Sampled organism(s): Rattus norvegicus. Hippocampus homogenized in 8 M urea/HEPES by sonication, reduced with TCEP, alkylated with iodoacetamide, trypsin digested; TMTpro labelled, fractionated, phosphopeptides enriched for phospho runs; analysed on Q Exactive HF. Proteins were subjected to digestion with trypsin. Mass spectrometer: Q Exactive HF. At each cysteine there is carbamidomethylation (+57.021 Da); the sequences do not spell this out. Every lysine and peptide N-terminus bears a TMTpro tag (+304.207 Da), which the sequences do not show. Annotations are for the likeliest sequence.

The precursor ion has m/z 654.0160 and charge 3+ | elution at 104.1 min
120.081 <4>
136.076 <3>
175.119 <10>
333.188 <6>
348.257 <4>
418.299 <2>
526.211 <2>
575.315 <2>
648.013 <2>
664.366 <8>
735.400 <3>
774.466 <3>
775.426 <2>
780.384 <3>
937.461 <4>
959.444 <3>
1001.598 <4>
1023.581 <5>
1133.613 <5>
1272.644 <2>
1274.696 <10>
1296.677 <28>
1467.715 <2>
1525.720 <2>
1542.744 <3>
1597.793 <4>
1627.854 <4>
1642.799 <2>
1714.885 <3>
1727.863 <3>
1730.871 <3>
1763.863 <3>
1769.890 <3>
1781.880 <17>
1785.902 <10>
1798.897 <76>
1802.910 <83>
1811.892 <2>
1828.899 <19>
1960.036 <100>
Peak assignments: 175.119: y1 | 333.188: y3 | 418.299: b1 | 575.315: y5 | 648.013: precursor-H2O+++ | 664.366: b3 | 775.426: y7 | 959.444: b6 | 1001.598: y9 | 1272.644: b9 | 1296.677: y12 | 1525.720: y14-NH3 | 1542.744: y14 | 1627.854: b12 | 1714.885: b13 | 1960.036: precursor
Proposed peptides:
1. LMDGSEILSLLESAR + a sodium ion in place of a proton (+21.982 Da) (site open) [90%]